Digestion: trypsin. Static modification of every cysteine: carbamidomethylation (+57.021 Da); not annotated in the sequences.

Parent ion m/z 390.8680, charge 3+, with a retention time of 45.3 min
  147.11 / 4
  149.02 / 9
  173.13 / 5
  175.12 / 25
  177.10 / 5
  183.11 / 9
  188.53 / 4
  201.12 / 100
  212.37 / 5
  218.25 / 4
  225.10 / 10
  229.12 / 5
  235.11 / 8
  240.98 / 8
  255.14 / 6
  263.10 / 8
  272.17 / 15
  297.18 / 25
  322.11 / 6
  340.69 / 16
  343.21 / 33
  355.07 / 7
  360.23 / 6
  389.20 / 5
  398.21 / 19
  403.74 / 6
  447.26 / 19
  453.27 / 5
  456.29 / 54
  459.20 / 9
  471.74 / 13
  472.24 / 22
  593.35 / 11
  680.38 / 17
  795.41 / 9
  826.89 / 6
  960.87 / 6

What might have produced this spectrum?
DLFDSHLAPR
Probability: 0.99

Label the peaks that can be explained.
175.12 [y1]; 201.12 [a2]; 225.10 [int. SH]; 229.12 [b2]; 235.11 [int. FD-CO]; 255.14 [y2-NH3]; 263.10 [int. FD]; 272.17 [y2]; 297.18 [y5 2+]; 340.69 [y6 2+]; 343.21 [y3]; 398.21 [y7 2+]; 456.29 [y4]; 471.74 [y8 2+]; 593.35 [y5]; 680.38 [y6]; 795.41 [y7]

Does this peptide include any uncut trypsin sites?
Zero.

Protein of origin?
RNA-binding (RRM/RBD/RNP motifs) family protein (At3g21100, A0A1I9LQK5), residues 429 to 438; number of other genes with the same peptide: 5.

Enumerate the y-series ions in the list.
y1, y2, y3, y4, y5, y6, y7 and y8.